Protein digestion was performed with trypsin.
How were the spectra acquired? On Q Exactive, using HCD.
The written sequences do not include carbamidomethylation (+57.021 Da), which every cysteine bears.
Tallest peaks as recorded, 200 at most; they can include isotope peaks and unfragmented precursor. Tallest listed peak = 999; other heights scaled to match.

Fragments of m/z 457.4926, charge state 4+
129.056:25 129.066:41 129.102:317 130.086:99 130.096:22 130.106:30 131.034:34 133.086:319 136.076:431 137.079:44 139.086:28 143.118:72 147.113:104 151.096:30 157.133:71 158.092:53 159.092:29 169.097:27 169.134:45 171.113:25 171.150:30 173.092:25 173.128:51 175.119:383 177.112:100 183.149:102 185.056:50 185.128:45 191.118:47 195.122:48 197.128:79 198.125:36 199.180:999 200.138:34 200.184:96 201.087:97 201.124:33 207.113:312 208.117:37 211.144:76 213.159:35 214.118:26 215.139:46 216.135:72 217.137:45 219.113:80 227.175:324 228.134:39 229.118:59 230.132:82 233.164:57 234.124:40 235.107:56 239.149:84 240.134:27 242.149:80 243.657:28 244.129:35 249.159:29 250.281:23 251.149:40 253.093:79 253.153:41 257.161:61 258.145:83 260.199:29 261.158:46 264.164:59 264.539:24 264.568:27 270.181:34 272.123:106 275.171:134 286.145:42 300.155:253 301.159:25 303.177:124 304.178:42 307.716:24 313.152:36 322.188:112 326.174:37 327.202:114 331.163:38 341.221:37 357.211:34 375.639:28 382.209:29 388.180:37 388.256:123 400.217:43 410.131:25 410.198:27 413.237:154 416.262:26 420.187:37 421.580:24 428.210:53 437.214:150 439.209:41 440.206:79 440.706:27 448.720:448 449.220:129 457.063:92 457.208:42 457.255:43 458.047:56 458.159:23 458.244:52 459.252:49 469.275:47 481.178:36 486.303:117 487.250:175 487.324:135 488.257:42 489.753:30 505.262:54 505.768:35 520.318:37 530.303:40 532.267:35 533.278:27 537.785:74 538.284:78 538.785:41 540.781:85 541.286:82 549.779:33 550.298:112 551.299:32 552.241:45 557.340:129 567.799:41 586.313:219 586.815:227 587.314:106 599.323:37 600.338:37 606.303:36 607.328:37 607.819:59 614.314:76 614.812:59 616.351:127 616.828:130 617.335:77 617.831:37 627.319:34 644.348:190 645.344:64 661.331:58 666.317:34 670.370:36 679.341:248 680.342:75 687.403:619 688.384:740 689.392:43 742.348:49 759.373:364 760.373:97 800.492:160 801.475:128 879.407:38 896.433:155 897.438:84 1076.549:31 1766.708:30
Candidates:
- SKDGVLFALHDNNLQR | near certain
Mods: none
Explained intensity: 25%
Backbone bonds with an ion: 14 of 15
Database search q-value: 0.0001
Residues the ladder does not order: S1-K2
Fragment annotation: 175.119 -> y1 | 303.177 -> y2 | 416.262 -> y3 | 530.303 -> y4 | 644.348 -> y5 | 759.373 -> y6 | 896.433 -> y7 | 448.720 -> y7++ | 505.262 -> y8++ | 540.781 -> y9++ | 614.314 -> y10++ | 216.135 -> b2 | 331.163 -> b3 | 388.180 -> b4 | 487.250 -> b5 | 244.129 -> b5++ | 600.338 -> b6 | 158.092 -> y1-NH3 | 627.319 -> y5-NH3 | 742.348 -> y6-NH3 | 879.407 -> y7-NH3 | 440.206 -> y7-NH3++ | 532.267 -> y9-NH3++ | 198.125 -> b2-H2O | 313.152 -> b3-H2O | 459.252 -> a5 | 270.181 -> internal GVL | 272.123 -> internal DGV | 322.188 -> internal ALH | 400.217 -> internal KDGV | 437.214 -> internal ALHD | 457.208 -> internal DNNL | 481.178 -> internal HDNN | 304.178 -> y2 isotope | 440.706 -> y7-NH3++ isotope | 449.220 -> y7++ isotope | 488.257 -> b5 isotope | 505.768 -> y8++ isotope | 541.286 -> y9++ isotope | 614.812 -> y10++ isotope | 760.373 -> y6 isotope | 897.438 -> y7 isotope